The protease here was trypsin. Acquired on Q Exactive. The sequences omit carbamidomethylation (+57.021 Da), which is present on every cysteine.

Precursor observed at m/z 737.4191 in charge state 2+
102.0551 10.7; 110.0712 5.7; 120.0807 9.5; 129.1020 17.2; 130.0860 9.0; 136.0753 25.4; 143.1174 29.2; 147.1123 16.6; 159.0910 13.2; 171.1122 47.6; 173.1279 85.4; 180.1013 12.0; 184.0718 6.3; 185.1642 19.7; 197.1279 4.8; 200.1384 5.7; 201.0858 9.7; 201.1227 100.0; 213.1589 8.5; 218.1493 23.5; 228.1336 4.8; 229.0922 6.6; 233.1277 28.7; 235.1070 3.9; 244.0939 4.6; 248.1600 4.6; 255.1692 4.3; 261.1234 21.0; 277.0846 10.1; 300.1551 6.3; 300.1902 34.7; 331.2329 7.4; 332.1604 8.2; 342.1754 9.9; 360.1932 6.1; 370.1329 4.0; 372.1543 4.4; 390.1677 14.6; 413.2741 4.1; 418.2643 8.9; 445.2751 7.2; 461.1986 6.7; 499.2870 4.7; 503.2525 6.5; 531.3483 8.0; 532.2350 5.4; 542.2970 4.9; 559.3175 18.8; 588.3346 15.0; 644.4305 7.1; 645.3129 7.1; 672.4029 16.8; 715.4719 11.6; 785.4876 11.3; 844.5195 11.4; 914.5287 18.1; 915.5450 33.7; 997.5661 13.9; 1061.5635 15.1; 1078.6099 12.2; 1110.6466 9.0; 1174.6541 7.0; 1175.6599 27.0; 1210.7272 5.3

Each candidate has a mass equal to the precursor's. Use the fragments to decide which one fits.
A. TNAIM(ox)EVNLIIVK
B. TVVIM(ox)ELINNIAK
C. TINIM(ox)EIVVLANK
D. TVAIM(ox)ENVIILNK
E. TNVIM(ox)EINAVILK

Final answer: B, TVVIM(ox)ELINNIAK.

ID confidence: 99%
Fragment ions: [(201.1227, "b2"), (173.1279, "a2"), (300.1902, "b3"), (218.1493, "y2"), (261.1234, "internal-IM(ox)"), (185.1642, "internal-VI-CO"), (559.3175, "y5"), (914.5287, "y8"), (129.1020, "y1-H2O"), (672.4029, "y6"), (147.1123, "y1"), (1061.5635, "y9"), (390.1677, "internal-IM(ox)E"), (997.5661, "y9-CH4SO"), (785.4876, "y7"), (102.0551, "immonium E"), (277.0846, "internal-M(ox)E"), (342.1754, "internal-INN"), (1110.6466, "y10-CH4SO"), (130.0860, "y1-NH3"), (213.1589, "internal-VI"), (331.2329, "y3"), (445.2751, "y4"), (1174.6541, "y10"), (229.0922, "internal-NN"), (503.2525, "internal-IM(ox)EL"), (360.1932, "internal-VIM(ox)"), (200.1384, "y2-H2O"), (542.2970, "b5-H2O"), (228.1336, "internal-IN"), (413.2741, "b4")]
Likely also present: VAEPYAEALLSLAK (2+, m/z 737.91): b2 171.1122, b3 300.1551, y4 418.2643, y5 531.3483, y6 644.4305, y7 715.4719, y9 915.5450, y10 1078.6099, y11 1175.6599